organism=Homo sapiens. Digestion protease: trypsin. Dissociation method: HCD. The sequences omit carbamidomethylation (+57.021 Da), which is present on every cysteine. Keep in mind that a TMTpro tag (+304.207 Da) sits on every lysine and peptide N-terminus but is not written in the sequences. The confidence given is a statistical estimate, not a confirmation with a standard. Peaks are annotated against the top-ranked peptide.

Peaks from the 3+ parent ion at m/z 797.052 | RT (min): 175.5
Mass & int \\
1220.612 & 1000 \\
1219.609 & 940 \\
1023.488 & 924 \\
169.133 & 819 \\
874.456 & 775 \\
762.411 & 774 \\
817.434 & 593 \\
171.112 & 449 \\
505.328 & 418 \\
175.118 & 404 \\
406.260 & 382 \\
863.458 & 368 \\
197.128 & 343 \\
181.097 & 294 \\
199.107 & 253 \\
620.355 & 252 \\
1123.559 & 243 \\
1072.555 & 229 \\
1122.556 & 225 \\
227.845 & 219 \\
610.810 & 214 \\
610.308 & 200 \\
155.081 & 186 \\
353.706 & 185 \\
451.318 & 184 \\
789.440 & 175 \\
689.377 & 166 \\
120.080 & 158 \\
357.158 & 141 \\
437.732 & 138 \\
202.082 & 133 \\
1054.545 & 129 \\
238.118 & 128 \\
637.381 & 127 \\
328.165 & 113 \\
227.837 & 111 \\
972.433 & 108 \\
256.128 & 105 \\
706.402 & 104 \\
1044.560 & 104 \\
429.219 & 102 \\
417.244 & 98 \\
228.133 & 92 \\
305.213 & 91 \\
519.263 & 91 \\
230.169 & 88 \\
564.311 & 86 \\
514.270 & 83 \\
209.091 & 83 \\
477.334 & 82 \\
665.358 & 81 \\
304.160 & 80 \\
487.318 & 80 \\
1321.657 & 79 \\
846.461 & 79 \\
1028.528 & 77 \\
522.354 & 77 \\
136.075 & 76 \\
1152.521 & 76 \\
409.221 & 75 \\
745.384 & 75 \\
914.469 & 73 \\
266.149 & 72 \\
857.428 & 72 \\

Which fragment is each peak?
y_1 +R = 175.118; y_2 +E = 304.160; y_3 +L = 417.244; y_4 +F = 564.311; y_5 +T = 665.358; y_6 +P = 762.411; y_7 +T = 863.458; y_8 +C = 1023.488; y_9 +V = 1122.556; y_10 +P = 1219.609; y_10 2+ = 610.308; b_1 +T = 406.260; b_2 +V = 505.328; b_3 +D = 620.355; b_6 +S(ph)QG = 972.433; y_6-NH3 = 745.384; b_2-H2O = 487.318; b_4-H3PO4 = 689.377; b_5-H3PO4 = 817.434; b_6-H3PO4 = 874.456; b_8-H3PO4 = 1072.555; b_8-H2O = 1152.521; a_2 = 477.334; internal GP = 155.081; internal PV-CO = 169.133; internal PT-CO = 171.112; internal PT-H2O = 181.097; internal PV = 197.128; internal PT = 199.107; internal GPT-H2O = 238.118; internal GPT = 256.128; internal PVC = 357.158; imm F = 120.080; whole tag = 305.213; y_10 2+ isotope = 610.810; y_9 isotope = 1123.559; y_10 isotope = 1220.612

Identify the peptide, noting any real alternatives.
TVDS(ph)QGPTPVCTPTFLER (confidence 0.99)

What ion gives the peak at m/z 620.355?
The ion observed at m/z 620.355 is b_3. It represents the first 3 residues (TVD), charge 1+.

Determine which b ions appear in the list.
b1, b2, b3 and b6.

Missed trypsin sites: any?
No, none.

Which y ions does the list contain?
y1, y2, y3, y4, y5, y6, y7, y8, y9 and y10.